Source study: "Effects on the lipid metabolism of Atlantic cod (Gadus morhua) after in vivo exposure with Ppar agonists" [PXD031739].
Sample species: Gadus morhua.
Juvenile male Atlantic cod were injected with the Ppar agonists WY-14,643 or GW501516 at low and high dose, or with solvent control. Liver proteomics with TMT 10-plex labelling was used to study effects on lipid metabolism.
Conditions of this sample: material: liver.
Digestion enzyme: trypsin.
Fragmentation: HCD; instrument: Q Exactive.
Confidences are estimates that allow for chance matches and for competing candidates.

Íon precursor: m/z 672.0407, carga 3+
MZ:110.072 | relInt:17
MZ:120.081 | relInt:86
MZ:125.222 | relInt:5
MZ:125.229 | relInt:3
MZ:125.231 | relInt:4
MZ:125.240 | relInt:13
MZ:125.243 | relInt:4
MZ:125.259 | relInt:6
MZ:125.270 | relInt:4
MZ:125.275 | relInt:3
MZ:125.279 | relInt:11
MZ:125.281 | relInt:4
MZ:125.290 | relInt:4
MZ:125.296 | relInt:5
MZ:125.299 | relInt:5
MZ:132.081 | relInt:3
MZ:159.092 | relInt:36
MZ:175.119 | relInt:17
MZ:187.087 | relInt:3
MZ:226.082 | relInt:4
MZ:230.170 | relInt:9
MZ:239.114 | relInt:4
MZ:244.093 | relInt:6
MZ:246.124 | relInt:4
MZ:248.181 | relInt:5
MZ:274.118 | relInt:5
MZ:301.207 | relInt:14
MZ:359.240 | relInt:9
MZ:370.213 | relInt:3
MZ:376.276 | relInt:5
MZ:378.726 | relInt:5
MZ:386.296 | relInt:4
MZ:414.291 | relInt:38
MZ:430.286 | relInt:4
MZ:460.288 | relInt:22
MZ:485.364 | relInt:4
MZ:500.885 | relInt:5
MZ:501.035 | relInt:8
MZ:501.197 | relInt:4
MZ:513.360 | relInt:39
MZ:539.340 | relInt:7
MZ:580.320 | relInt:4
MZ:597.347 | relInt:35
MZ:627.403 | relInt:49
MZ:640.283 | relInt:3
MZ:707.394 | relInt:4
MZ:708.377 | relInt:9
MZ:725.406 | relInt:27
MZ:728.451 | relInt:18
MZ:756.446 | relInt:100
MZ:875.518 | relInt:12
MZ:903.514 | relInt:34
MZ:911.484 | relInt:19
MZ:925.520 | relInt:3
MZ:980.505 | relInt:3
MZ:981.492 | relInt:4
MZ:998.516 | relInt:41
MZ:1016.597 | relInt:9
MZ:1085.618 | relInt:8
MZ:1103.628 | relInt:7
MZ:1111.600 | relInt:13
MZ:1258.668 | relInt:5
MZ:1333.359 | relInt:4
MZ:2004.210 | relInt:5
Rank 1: (tmt)-ALVNEFLSWQHTALR
ID confidence: near certain
PTMs: a TMT 6/10/11-plex tag on the N-terminus | Molecular formula: C90[13C]4H145N24[15N]O24 | Calculated mass: 2013.0999 Da | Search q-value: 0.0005 | Protein: glutathione transferase (gstt1a, A0A8C4ZYH5) | Observed mass: 2013.100 Da | Residues whose order the peaks leave open: A13-L14
Assignments:
MZ:110.072 | relInt:17 | id:H immonium
MZ:120.081 | relInt:86 | id:F immonium
MZ:125.222 | relInt:5 | id:unknown
MZ:125.229 | relInt:3 | id:unknown
MZ:125.231 | relInt:4 | id:unknown
MZ:125.240 | relInt:13 | id:unknown
MZ:125.243 | relInt:4 | id:unknown
MZ:125.259 | relInt:6 | id:unknown
MZ:125.270 | relInt:4 | id:unknown
MZ:125.275 | relInt:3 | id:unknown
MZ:125.279 | relInt:11 | id:unknown
MZ:125.281 | relInt:4 | id:unknown
MZ:125.290 | relInt:4 | id:unknown
MZ:125.296 | relInt:5 | id:unknown
MZ:125.299 | relInt:5 | id:unknown
MZ:132.081 | relInt:3 | id:unknown
MZ:159.092 | relInt:36 | id:W immonium
MZ:175.119 | relInt:17 | id:y1
MZ:187.087 | relInt:3 | id:unknown
MZ:226.082 | relInt:4 | id:internal-NE-H2O
MZ:230.170 | relInt:9 | id:whole tag
MZ:239.114 | relInt:4 | id:internal-HT
MZ:244.093 | relInt:6 | id:internal-NE
MZ:246.124 | relInt:4 | id:internal-SW-CO
MZ:248.181 | relInt:5 | id:unknown
MZ:274.118 | relInt:5 | id:internal-SW
MZ:301.207 | relInt:14 | id:b1
MZ:359.240 | relInt:9 | id:y3
MZ:370.213 | relInt:3 | id:unknown
MZ:376.276 | relInt:5 | id:unknown
MZ:378.726 | relInt:5 | id:unknown
MZ:386.296 | relInt:4 | id:a2
MZ:414.291 | relInt:38 | id:b2
MZ:430.286 | relInt:4 | id:unknown
MZ:460.288 | relInt:22 | id:y4
MZ:485.364 | relInt:4 | id:a3
MZ:500.885 | relInt:5 | id:unknown
MZ:501.035 | relInt:8 | id:unknown
MZ:501.197 | relInt:4 | id:unknown
MZ:513.360 | relInt:39 | id:b3
MZ:539.340 | relInt:7 | id:unknown
MZ:580.320 | relInt:4 | id:y5-NH3
MZ:597.347 | relInt:35 | id:y5
MZ:627.403 | relInt:49 | id:b4
MZ:640.283 | relInt:3 | id:unknown
MZ:707.394 | relInt:4 | id:y6-H2O
MZ:708.377 | relInt:9 | id:y6-NH3
MZ:725.406 | relInt:27 | id:y6
MZ:728.451 | relInt:18 | id:a5
MZ:756.446 | relInt:100 | id:b5
MZ:875.518 | relInt:12 | id:a6
MZ:903.514 | relInt:34 | id:b6
MZ:911.484 | relInt:19 | id:y7
MZ:925.520 | relInt:3 | id:unknown
MZ:980.505 | relInt:3 | id:y8-H2O
MZ:981.492 | relInt:4 | id:y8-NH3
MZ:998.516 | relInt:41 | id:y8
MZ:1016.597 | relInt:9 | id:b7
MZ:1085.618 | relInt:8 | id:b8-H2O
MZ:1103.628 | relInt:7 | id:b8
MZ:1111.600 | relInt:13 | id:y9
MZ:1258.668 | relInt:5 | id:y10
MZ:1333.359 | relInt:4 | id:unknown
MZ:2004.210 | relInt:5 | id:unknown